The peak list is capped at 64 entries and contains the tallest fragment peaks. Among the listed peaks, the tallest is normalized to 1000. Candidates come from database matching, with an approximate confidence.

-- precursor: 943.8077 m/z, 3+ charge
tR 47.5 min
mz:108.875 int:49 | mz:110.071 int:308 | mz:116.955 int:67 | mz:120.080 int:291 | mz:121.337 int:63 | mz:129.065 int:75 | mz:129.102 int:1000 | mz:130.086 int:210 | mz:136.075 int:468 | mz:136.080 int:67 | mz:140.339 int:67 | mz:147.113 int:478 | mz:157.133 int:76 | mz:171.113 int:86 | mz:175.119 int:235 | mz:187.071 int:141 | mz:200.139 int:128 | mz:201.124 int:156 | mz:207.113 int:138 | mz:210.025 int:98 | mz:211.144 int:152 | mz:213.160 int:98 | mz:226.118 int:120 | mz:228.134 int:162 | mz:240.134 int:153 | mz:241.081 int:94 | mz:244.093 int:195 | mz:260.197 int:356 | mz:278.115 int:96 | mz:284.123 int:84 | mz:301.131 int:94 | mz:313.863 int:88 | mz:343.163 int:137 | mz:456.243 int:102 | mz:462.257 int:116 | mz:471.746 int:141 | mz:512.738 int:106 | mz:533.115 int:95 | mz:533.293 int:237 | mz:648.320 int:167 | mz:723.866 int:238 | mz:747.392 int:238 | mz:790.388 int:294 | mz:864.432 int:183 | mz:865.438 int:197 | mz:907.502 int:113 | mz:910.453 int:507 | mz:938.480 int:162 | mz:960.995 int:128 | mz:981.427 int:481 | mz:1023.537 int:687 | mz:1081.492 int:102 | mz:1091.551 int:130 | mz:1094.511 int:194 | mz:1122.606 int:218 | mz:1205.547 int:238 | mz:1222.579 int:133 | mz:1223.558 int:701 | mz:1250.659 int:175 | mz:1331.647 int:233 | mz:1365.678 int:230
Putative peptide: EEGEPRPADIEKLDQVLYVDASDLK (confidence 99%)
Molecular formula: C123H197N31O45; Monoisotopic mass: 2828.4080 Da; Error: -2.4 ppm; Share of listed intensity explained: 68%; Backbone bonds with an ion: 14 of 24; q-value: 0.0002; Precursor neutral mass: 2828.401 Da; Termini: one end was not made by the enzyme; Order taken from the database: E1-D9, K12-L13, S22-D23
Fragment annotation:
129.102,y1-H2O
1223.558,b11
1023.537,y9
910.453,y8
981.427,b9
147.113,y1
136.075,imm(Y)
260.197,y2
790.388,b14++
1205.547,b11-H2O
747.392,y7
723.866,b13-H2O++
533.293,y5
1365.678,y12
1122.606,y10
130.086,y1-NH3
244.093,int. DQ
1094.511,b10
1250.659,y11
648.320,y6
228.134,int. QV
187.071,int. EG
343.163,int. DQV
1091.551,b19++
200.139,int. QV-CO
462.257,y4
456.243,int. LDQV
213.160,int. VL
241.081,b2-H2O
284.123,int. GEP

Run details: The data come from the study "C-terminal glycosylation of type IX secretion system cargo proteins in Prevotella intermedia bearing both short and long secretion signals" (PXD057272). The analysed material came from Prevotella intermedia ATCC 25611 = DSM 20706. Experimental condition: strain: ATCC 25611; medium: brain-heart infusion and tryptic soy broth with hemin, vitamin K and cysteine; time: 24 h growth. Peptides were produced with trypsin as the protease. Recorded on Orbitrap Fusion Lumos.